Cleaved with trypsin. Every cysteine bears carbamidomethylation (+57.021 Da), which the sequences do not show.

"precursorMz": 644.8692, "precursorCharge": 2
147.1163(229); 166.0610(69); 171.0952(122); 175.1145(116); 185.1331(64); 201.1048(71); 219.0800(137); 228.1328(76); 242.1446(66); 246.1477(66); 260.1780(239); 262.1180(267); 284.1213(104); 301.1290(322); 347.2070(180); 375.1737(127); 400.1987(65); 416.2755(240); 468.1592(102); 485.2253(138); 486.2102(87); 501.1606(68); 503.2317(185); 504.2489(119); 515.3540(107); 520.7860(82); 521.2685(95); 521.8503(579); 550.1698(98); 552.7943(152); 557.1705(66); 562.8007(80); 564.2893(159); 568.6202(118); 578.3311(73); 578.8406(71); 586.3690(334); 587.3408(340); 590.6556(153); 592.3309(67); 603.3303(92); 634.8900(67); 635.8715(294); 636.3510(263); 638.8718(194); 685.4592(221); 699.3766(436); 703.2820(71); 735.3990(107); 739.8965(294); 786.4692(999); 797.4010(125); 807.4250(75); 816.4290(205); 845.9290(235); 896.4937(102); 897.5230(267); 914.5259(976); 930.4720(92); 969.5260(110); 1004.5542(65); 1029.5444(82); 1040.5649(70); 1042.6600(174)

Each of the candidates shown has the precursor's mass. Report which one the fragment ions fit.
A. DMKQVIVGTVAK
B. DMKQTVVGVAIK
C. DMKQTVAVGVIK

C = DMKQTVAVGVIK.

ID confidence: confident, 99%
Annotated peaks: y5 515.3540, y7 +VA 685.4592, y10 +KQT 1042.6600, b3 +DMK 375.1737, b4 +Q 503.2317, b9 930.4720, b10 +V 1029.5444, y11-17(2+) 578.8406, b4-18 485.2253, b4-17 486.2102, b11-18(2+) 562.8007, a2 219.0800, prec-18(2+) 635.8715, prec-17(2+) 636.3510, internal AVG 228.1328